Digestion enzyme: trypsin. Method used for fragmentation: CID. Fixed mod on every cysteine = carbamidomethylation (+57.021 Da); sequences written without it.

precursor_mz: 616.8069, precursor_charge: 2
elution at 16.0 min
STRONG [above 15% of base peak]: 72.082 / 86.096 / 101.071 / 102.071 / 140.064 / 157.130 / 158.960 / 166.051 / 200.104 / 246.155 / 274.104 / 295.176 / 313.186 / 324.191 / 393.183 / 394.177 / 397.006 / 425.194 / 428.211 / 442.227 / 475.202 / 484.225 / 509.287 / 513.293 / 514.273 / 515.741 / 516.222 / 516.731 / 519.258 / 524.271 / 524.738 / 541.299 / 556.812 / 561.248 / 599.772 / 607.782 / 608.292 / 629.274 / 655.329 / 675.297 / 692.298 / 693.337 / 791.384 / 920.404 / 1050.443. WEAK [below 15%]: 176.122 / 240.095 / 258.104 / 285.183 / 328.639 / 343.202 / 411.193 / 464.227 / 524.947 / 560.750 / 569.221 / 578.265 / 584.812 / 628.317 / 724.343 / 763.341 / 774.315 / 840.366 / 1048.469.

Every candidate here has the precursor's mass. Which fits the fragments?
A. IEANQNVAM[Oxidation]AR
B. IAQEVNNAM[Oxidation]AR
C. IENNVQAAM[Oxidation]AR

Answer: B
The b and y ion matches total 3 for A, 10 for B and 2 for C.

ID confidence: 98%
Fragment assignments:
246.155  y2
464.227  y4
578.265  y5
791.384  y7
1048.469  y9
524.738  y9^2
313.186  b3
442.227  b4
541.299  b5
655.329  b6
514.273  y5-CH4SO
561.248  y5-NH3
628.317  y6-CH4SO
675.297  y6-NH3
515.741  y9-H2O^2
516.222  y9-NH3^2
295.176  b3-H2O
524.271  b5-NH3
608.292  precursor-NH3^2
428.211  AQEV internal
72.082  imm. V
86.096  imm. L/I
101.071  imm. Q